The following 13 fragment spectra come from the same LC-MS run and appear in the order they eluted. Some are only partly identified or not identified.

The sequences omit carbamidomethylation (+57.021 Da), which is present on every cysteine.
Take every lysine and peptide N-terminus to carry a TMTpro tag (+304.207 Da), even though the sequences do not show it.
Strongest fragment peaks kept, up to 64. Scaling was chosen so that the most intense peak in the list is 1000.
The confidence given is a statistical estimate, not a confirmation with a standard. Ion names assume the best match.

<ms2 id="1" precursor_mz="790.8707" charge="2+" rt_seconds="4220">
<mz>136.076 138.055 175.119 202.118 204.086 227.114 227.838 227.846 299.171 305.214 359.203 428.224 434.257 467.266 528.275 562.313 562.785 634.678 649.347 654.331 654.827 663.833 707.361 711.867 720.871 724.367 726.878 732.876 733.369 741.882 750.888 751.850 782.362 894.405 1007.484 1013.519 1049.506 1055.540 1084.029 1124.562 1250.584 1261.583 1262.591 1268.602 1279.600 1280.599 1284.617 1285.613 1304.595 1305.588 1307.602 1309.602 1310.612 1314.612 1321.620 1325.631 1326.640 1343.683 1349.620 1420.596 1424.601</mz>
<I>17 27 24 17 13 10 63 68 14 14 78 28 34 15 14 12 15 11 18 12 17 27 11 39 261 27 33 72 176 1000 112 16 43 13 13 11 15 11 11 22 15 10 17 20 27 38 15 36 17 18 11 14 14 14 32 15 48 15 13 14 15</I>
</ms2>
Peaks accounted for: 136.076 [imm. Y], 175.119 [y(1)], 305.214 [tag ion], 359.203 [y(3)], 428.224 [y(4)-H3PO4], 434.257 [b(1)], 528.275 [b(6) 2+], 562.313 [b(2)], 562.785 [b(7)-H3PO4 2+], 649.347 [b(3)], 654.827 [b(9)-H3PO4 2+], 741.882 [precursor-H3PO4 2+], 782.362 [precursor-NH3 2+], 1049.506 [y(9)-H3PO4], 1055.540 [b(6)], 1124.562 [b(7)-H3PO4]
Peptide: EQSYSRS(ph)PSR, 98%

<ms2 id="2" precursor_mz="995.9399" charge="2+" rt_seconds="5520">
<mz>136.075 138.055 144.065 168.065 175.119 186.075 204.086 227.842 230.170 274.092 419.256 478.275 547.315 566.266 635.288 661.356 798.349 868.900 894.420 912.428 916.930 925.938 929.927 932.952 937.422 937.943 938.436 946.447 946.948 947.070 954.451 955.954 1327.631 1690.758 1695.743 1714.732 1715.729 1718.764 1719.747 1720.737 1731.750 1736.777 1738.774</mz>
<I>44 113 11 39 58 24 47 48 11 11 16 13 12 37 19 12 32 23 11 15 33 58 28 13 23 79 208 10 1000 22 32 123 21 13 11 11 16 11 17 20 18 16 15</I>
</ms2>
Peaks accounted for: 136.075 [imm. Y], 175.119 [y(1)], 419.256 [b(1)], 547.315 [b(2)], 566.266 [y(5)], 635.288 [y(6)-H3PO4], 661.356 [b(4)], 798.349 [y(7)-H3PO4], 946.948 [precursor-H3PO4 2+], 954.451 [y(8)-H3PO4], 1327.631 [b(9)-H3PO4]
Peptide: NQGGYDRYS(ph)GGNYR, 99%

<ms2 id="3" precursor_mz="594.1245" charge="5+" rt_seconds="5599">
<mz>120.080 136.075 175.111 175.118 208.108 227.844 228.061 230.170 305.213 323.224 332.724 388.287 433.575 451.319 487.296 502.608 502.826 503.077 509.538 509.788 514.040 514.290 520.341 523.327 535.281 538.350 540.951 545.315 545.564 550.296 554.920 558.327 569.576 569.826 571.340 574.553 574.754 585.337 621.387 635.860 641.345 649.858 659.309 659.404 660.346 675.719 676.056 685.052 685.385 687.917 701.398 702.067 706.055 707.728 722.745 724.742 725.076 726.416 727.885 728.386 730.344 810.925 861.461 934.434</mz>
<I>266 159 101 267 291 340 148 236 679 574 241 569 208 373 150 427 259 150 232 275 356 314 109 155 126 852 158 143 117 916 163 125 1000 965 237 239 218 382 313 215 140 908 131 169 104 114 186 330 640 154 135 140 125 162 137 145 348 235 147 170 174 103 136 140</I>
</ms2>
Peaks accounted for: 305.213 [tag ion], 433.575 [b(9) 3+], 451.319 [y(1)], 520.341 [y(2)-H2O], 538.350 [y(2)], 585.337 [b(8) 2+], 621.387 [y(3)-CH4SO], 641.345 [b(9)-NH3 2+], 649.858 [b(9) 2+], 659.404 [y(6) 2+], 685.385 [y(3)], 727.885 [b(11)-H3PO4 2+], 728.386 [b(11)-H3PO4 2+ 13C]
Peptide: RRPESAPAESS(ph)PSKIM(ox)SK, 75%; alternatively RRPESAPAES(ph)SPSKIM(ox)SK, 15%
Localization is not certain.

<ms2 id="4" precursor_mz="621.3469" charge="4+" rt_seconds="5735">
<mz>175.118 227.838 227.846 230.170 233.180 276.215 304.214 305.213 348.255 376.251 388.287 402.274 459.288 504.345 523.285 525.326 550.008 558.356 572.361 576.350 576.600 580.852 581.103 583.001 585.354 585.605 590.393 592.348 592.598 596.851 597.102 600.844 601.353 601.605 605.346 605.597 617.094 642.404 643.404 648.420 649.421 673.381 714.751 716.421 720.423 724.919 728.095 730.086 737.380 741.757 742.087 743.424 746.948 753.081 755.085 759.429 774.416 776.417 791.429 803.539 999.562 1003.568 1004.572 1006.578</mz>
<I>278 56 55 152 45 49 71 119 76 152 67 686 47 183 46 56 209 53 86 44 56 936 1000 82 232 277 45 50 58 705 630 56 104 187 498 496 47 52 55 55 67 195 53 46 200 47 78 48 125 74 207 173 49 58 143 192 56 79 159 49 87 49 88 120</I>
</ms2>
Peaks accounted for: 175.118 [y(1)], 304.214 [y(2) 2+], 305.213 [tag ion], 348.255 [a(1)], 376.251 [b(1)], 402.274 [y(4) 2+], 459.288 [b(2)-CH4SO], 523.285 [b(2)], 558.356 [b(3)-CH4SO], 590.393 [y(2)-NH3], 596.851 [precursor-H3PO4 4+], 597.102 [precursor-H3PO4 4+ 13C], 605.346 [precursor-CH4SO 4+], 605.597 [precursor-CH4SO 4+ 13C], 617.094 [precursor-NH3 4+], 673.381 [b(4)-CH4SO], 737.380 [b(4)], 791.429 [b(9)-H3PO4 2+], 803.539 [y(4)]
Peptide: AM(ox)VDSQQKS(ph)PVKR, 80%; alternatively AM(ox)VDS(ph)QQKSPVKR, 20%
Localization is not certain.

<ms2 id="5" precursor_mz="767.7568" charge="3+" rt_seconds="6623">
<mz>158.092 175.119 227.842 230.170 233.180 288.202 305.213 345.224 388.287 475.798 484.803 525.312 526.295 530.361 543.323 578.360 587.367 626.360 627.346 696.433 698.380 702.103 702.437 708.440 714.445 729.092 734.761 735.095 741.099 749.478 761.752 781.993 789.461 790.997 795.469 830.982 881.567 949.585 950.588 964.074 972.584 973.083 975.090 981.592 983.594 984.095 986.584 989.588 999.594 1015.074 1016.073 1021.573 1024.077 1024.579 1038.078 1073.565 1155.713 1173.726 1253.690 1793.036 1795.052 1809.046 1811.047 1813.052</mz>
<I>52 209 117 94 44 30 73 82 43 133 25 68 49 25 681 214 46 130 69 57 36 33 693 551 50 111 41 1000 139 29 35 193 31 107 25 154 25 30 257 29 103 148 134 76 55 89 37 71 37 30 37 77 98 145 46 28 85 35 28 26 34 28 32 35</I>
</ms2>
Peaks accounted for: 158.092 [y(1)-NH3], 175.119 [y(1)], 288.202 [y(2)], 305.213 [tag ion], 345.224 [y(3)], 475.798 [b(4)-H3PO4 2+], 525.312 [y(5)-H2O], 526.295 [y(5)-NH3], 530.361 [internal PK], 543.323 [y(5)], 578.360 [y(8)-H3PO4 2+], 626.360 [y(6)-H3PO4], 627.346 [y(8) 2+], 735.095 [precursor-H3PO4 3+], 761.752 [precursor-H2O 3+], 789.461 [b(6) 2+], 830.982 [b(7)-H3PO4 2+], 881.567 [b(3)], 950.588 [b(4)-H3PO4], 1155.713 [y(8)-H3PO4], 1253.690 [y(8)]
Peptide: GSKS(ph)PKT(ph)PTGLR, 99%

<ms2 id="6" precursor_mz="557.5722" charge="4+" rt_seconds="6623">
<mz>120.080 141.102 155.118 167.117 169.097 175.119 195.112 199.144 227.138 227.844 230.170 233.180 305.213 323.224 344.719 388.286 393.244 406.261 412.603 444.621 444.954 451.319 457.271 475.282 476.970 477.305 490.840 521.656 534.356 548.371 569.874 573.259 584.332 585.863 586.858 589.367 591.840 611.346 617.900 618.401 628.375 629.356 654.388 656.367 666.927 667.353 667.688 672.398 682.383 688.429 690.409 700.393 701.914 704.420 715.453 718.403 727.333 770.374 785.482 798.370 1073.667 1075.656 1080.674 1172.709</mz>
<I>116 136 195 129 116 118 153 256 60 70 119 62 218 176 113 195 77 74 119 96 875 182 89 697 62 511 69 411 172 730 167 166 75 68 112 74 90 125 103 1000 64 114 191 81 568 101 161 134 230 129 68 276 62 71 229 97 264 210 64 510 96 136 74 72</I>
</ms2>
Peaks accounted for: 141.102 [internal AP-CO], 167.117 [internal PP-CO], 169.097 [internal AP], 195.112 [internal PP], 305.213 [tag ion], 406.261 [b(1)], 412.603 [y(6) 3+], 444.954 [y(7) 3+], 451.319 [y(1)], 475.282 [b(2)-H3PO4], 477.305 [y(8) 3+], 490.840 [y(3) 2+], 534.356 [y(4) 2+], 548.371 [y(2)], 569.874 [y(5) 2+], 573.259 [b(2)], 618.401 [y(6) 2+], 629.356 [b(4)-H3PO4], 666.927 [y(7) 2+], 688.429 [internal PASK], 700.393 [b(5)-H3PO4], 715.453 [y(8) 2+], 727.333 [b(4)], 770.374 [a(5)], 785.482 [internal PPASK], 798.370 [b(5)]
Peptide: TS(ph)PGAPPPASKPK, 99%

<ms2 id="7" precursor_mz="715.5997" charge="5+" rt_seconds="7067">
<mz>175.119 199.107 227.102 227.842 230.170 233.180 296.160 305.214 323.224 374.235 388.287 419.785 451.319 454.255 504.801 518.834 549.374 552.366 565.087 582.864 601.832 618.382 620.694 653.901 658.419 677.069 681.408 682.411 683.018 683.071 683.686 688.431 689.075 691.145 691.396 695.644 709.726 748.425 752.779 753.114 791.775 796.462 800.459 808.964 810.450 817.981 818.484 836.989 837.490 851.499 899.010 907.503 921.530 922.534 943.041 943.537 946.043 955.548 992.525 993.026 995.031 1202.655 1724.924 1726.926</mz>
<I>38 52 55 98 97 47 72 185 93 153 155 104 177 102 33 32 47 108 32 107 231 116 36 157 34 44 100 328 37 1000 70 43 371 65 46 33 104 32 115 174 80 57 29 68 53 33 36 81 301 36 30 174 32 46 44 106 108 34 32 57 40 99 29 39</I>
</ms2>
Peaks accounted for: 296.160 [internal PPT], 305.214 [tag ion], 419.785 [b(2) 2+], 451.319 [y(1)], 454.255 [y(5) 2+], 518.834 [b(4) 2+], 552.366 [y(2)], 582.864 [b(5) 2+], 601.832 [y(8) 2+], 618.382 [b(6) 2+], 620.694 [y(11) 3+], 653.901 [b(7) 2+], 658.419 [internal PQK], 681.408 [y(3)], 682.411 [b(8) 2+], 808.964 [b(11)-H3PO4 2+], 810.450 [y(4)], 817.981 [y(9) 2+], 818.484 [y(9) 2+ 13C], 907.503 [y(5)], 1202.655 [y(8)]
Peptide: TKPTQAAGPSS(ph)PQKPPTPEETK, 80%; alternatively TKPTQAAGPS(ph)SPQKPPTPEETK, 20%
Localization is not certain.

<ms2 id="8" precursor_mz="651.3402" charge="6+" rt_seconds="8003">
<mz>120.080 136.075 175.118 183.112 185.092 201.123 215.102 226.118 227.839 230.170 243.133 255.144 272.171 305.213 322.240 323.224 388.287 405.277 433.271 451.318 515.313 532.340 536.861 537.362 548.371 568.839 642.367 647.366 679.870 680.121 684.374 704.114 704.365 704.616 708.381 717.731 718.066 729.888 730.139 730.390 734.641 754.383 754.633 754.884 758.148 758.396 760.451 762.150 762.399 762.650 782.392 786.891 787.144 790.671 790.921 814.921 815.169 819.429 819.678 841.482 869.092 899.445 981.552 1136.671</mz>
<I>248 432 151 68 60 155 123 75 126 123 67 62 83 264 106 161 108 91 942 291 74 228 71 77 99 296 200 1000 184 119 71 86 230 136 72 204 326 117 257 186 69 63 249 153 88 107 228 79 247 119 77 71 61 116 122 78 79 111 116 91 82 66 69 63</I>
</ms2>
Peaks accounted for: 120.080 [imm. F], 136.075 [imm. Y], 175.118 [y(1)], 185.092 [internal SP], 215.102 [internal VD], 226.118 [internal PQ], 243.133 [internal LE], 255.144 [y(2)-NH3], 272.171 [y(2)], 305.213 [tag ion], 405.277 [a(1)], 433.271 [b(1)], 515.313 [b(2)-NH3], 532.340 [b(2)], 568.839 [y(7) 2+], 642.367 [y(14) 3+], 647.366 [b(3)], 717.731 [y(16) 3+], 718.066 [y(16) 3+ 13C], 760.451 [b(4)], 841.482 [y(12) 2+], 1136.671 [y(7)]
Peptide: QVDLES(ph)NPQNRSPESRPSVVYPSTKFPR, 45%; alternatively QVDLESNPQNRS(ph)PESRPSVVYPSTKFPR, 35%; alternatively QVDLESNPQNRSPES(ph)RPSVVYPSTKFPR, 5%
Localization is not certain.

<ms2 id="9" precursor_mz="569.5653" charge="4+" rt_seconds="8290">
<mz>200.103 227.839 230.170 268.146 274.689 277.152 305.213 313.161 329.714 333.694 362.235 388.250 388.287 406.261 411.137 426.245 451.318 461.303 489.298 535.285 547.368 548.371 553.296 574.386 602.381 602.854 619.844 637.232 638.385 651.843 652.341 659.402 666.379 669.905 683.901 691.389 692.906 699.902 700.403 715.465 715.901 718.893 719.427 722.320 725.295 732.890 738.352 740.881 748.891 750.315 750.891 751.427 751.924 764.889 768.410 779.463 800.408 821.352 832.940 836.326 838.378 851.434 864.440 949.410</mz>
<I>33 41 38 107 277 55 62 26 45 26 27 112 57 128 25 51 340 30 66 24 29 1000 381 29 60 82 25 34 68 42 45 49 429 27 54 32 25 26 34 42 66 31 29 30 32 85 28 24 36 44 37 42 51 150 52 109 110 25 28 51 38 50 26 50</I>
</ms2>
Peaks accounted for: 200.103 [internal AQ], 274.689 [y(2) 2+], 305.213 [tag ion], 406.261 [b(1)], 411.137 [internal SRS(ph)], 451.318 [y(1)], 489.298 [b(2)-CH4SO], 535.285 [b(2)-H2O], 548.371 [y(2)], 553.296 [b(2)], 602.381 [b(3)-CH4SO], 602.854 [b(8)-H3PO4 2+], 638.385 [a(3)], 651.843 [b(8) 2+], 652.341 [b(8) 2+ 13C], 659.402 [y(3)-NH3], 666.379 [b(3)], 699.902 [y(10)-H3PO4 2+], 700.403 [y(10)-H3PO4 2+ 13C], 715.465 [b(4)-CH4SO], 715.901 [b(10)-H3PO4 2+], 748.891 [y(10) 2+], 764.889 [b(10) 2+], 779.463 [b(4)], 800.408 [b(11) 2+], 864.440 [b(12) 2+]
Peptide: TM(ox)LLLSRS(ph)PEAQPK, 65%; alternatively TM(ox)LLLS(ph)RSPEAQPK, 30%
Localization is not certain.

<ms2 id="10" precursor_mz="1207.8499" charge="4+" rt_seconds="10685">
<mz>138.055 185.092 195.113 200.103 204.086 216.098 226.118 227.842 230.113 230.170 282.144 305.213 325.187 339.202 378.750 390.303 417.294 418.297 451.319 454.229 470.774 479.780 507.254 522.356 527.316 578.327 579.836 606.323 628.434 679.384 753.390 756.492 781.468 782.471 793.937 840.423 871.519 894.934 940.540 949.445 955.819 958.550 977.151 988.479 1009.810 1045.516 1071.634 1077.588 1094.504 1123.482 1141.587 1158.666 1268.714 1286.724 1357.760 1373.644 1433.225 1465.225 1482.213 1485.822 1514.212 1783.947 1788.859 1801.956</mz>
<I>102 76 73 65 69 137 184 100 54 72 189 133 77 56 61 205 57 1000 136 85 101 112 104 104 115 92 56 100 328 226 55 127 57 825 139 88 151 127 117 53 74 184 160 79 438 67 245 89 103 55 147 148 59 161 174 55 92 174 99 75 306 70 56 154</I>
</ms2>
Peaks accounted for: 185.092 [internal PS], 195.113 [internal PP], 200.103 [internal QA], 216.098 [internal SQ], 226.118 [internal QP], 230.113 [internal QT], 282.144 [internal PPS], 305.213 [tag ion], 325.187 [internal PQV], 339.202 [internal PIQ], 390.303 [a(1)], 418.297 [b(1)], 451.319 [y(1)], 454.229 [internal PIQD], 507.254 [internal PPSPQ], 522.356 [y(2)], 606.323 [internal PPSPQV], 628.434 [b(3)], 756.492 [b(4)], 782.471 [y(4)], 871.519 [b(5)], 940.540 [b(6)-H2O], 958.550 [b(6)], 1009.810 [y(25) 3+], 1045.516 [y(17)-H3PO4 2+], 1071.634 [b(7)], 1077.588 [y(7)-CH4SO], 1094.504 [y(17) 2+], 1141.587 [y(7)], 1158.666 [b(8)], 1268.714 [b(9)-H2O], 1286.724 [b(9)], 1357.760 [b(10)], 1373.644 [y(22) 2+], 1465.225 [y(25)-H3PO4 2+], 1482.213 [y(25)-CH4SO 2+], 1485.822 [b(11)], 1514.212 [y(25) 2+], 1783.947 [b(14)-H2O], 1801.956 [b(14)]
Peptide: IPIQDSLSQAQTSQPPSPQVFSPGSSNSRPPS(ph)PM(ox)DPYAK, 55%; alternatively IPIQDSLSQAQTSQPPSPQVFSPGSSNS(ph)RPPSPM(ox)DPYAK, 10%; alternatively IPIQDSLSQAQTSQPPSPQVFSPGSS(ph)NSRPPSPM(ox)DPYAK, 10%; alternatively IPIQDSLSQAQTSQPPSPQVFSPGS(ph)SNSRPPSPM(ox)DPYAK, 10%
Localization is not certain.

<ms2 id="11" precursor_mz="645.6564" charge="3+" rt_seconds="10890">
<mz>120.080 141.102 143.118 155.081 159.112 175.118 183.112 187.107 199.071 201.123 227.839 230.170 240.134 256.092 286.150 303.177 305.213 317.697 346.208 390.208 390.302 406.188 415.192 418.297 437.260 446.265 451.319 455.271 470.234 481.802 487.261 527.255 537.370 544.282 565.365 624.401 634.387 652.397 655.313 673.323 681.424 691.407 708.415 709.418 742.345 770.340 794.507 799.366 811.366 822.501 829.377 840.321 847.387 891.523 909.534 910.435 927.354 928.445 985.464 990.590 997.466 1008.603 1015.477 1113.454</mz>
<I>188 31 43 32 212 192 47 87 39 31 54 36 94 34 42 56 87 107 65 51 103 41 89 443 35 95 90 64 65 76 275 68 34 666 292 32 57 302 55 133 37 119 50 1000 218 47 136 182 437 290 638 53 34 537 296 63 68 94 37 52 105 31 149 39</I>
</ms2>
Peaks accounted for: 120.080 [imm. F], 155.081 [internal GP], 159.112 [internal SV-CO], 175.118 [y(1)], 183.112 [internal LS-H2O], 187.107 [internal SV], 201.123 [internal LS], 286.150 [y(2)-NH3], 303.177 [y(2)], 305.213 [tag ion], 390.208 [y(3)], 390.302 [a(1)], 415.192 [y(8)-H3PO4 2+], 418.297 [b(1)], 470.234 [y(4)-NH3], 487.261 [y(4)], 527.255 [y(5)-NH3], 537.370 [a(2)], 544.282 [y(5)], 565.365 [b(2)], 624.401 [a(3)], 634.387 [b(3)-H2O], 652.397 [b(3)], 655.313 [y(6)-H2O], 673.323 [y(6)], 681.424 [a(4)], 691.407 [b(4)-H2O], 709.418 [b(4)], 742.345 [y(7)-H3PO4], 794.507 [a(5)], 822.501 [b(5)], 829.377 [y(8)-H3PO4], 840.321 [y(7)], 891.523 [b(6)-H2O], 909.534 [b(6)], 927.354 [y(8)], 928.445 [y(9)-H3PO4], 990.590 [b(7)-H2O], 1008.603 [b(7)], 1015.477 [y(10)-H3PO4], 1113.454 [y(10)]
Peptide: LFSGLSVSS(ph)EGPSQR, 99%

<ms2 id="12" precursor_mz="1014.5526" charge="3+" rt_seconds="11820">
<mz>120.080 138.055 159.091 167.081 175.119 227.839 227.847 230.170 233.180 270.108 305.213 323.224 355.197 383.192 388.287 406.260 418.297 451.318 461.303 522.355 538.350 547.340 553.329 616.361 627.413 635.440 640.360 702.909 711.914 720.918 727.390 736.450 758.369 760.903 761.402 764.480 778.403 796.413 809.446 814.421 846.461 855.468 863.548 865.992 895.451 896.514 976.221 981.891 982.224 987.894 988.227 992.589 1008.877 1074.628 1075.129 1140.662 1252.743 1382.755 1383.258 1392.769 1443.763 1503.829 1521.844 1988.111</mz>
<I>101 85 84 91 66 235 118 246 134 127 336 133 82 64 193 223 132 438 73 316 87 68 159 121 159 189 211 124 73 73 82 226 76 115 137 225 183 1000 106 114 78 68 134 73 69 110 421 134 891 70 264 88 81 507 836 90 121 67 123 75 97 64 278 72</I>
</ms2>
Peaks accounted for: 120.080 [imm. F], 270.108 [internal PGD], 305.213 [tag ion], 383.192 [internal PGDI], 406.260 [b(1)], 451.318 [y(1)], 522.355 [y(2)], 553.329 [b(2)], 627.413 [internal PPK], 635.440 [y(3)], 640.360 [b(3)], 711.914 [b(8)-H3PO4 2+], 727.390 [b(4)], 760.903 [b(8) 2+], 761.402 [b(8) 2+ 13C], 764.480 [y(4)], 796.413 [b(5)-H3PO4], 846.461 [b(11)-H3PO4 2+], 863.548 [y(5)], 895.451 [b(11) 2+], 896.514 [internal PPKPGD], 981.891 [precursor-H3PO4 3+], 992.589 [y(6)], 1008.877 [precursor-NH3 3+], 1074.628 [y(14) 2+], 1075.129 [y(14) 2+ 13C], 1252.743 [y(8)], 1503.829 [y(11)-H2O], 1521.844 [y(11)]
Peptide: TFSSS(ph)PPKPGDIFEVELAK, 98%

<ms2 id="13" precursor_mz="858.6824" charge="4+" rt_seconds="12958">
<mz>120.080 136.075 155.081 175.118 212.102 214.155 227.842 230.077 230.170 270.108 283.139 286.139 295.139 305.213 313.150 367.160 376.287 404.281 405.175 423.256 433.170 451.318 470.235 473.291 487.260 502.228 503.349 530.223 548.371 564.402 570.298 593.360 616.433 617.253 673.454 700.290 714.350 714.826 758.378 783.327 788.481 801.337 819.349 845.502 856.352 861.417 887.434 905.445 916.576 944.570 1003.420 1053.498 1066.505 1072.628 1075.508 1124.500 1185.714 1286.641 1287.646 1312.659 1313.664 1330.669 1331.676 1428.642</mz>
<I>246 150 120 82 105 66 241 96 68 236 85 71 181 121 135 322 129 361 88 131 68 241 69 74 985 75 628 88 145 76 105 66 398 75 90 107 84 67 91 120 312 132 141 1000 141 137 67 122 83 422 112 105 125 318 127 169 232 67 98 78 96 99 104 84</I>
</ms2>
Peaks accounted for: 120.080 [imm. F], 136.075 [imm. Y], 155.081 [internal PG], 175.118 [y(1)], 212.102 [internal PGG], 230.077 [internal GDG], 270.108 [internal PGD], 286.139 [internal LGD], 305.213 [tag ion], 313.150 [internal TPGG], 367.160 [internal PPGD], 376.287 [a(1)], 404.281 [b(1)], 433.170 [internal PGDY], 470.235 [y(5)-NH3], 487.260 [y(5)], 503.349 [b(2)], 530.223 [internal PPGDY], 570.298 [y(6)-H3PO4], 616.433 [b(3)], 617.253 [internal PPGDYS], 673.454 [b(4)], 714.826 [y(14) 2+], 758.378 [y(8)-H3PO4], 788.481 [b(5)], 845.502 [b(6)], 856.352 [y(8)], 905.445 [y(9)-H3PO4], 916.576 [a(7)], 944.570 [b(7)], 1003.420 [y(9)], 1072.628 [b(8)], 1185.714 [b(9)], 1330.669 [y(14)-H3PO4], 1331.676 [y(14)-H3PO4 13C], 1428.642 [y(14)]
Peptide: VVLGDGVQLPPGDYSTTPGGTLFSTT(ph)PGGTR, 90%; alternatively VVLGDGVQLPPGDYSTTPGGTLFS(ph)TTPGGTR, 5%
Localization is not certain.

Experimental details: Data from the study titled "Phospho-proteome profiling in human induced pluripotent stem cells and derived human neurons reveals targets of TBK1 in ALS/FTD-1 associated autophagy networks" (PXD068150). Organism(s): Homo sapiens. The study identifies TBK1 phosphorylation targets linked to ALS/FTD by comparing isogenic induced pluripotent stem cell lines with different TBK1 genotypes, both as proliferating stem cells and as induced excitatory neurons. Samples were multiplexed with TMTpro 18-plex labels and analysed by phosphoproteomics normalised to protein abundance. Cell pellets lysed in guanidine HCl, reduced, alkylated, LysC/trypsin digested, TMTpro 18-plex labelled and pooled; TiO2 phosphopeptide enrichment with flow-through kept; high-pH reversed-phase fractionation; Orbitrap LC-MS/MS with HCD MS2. Experimental condition: method: TMTpro 18-plex, Orbitrap HCD MS2. Protein digestion was performed with trypsin. These are HCD spectra.